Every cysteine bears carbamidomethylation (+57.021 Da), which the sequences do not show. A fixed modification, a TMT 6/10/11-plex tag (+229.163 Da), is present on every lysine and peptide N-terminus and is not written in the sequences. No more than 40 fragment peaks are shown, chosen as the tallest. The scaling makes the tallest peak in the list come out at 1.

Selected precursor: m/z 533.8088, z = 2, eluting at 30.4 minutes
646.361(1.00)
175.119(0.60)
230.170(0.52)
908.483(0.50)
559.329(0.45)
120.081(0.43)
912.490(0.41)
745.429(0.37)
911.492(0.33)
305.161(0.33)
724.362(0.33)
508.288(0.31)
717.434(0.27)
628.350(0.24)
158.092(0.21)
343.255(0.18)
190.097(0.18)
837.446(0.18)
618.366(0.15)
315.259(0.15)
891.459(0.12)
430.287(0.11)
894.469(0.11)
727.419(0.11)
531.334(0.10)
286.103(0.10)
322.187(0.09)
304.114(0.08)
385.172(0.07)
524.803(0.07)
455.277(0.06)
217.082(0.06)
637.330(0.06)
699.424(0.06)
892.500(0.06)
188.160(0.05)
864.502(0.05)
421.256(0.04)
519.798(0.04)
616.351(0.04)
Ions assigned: y1 (175.119), y2 (322.187), y3 (421.256), y4 (508.288), y5 (637.330), y6 (724.362), b1 (343.255), b2 (430.287), b3 (559.329), b4 (646.361), b5 (745.429), b6 (892.500), y1-NH3 (158.092), y2-NH3 (305.161), b4-H2O (628.350), b5-H2O (727.419), a1 (315.259), a3 (531.334), a4 (618.366), a5 (717.434), a6 (864.502), prec-H2O^2 (524.803), int(SE) (217.082), int(SES-H2O) (286.103), int(SES) (304.114), imm(F) (120.081), intact tag (230.170)
Proposed peptide: LSESVFR
ID confidence: 99%
Modifications: only the fixed ones
Molecular formula: C45[13C]4H80N11[15N]O14
Calculated mass: 1065.6021 Da
Precursor mass error: +0.8 ppm
Share of listed intensity explained: 75%
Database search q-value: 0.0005
Stretches of unproven order: none

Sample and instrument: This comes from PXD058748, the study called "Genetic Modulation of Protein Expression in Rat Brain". In terms of species, the sample is from Rattus norvegicus. The sample: material: whole brain. Protease for the digest: trypsin. For these measurements the instrument was Orbitrap Fusion and fragmentation was done by HCD.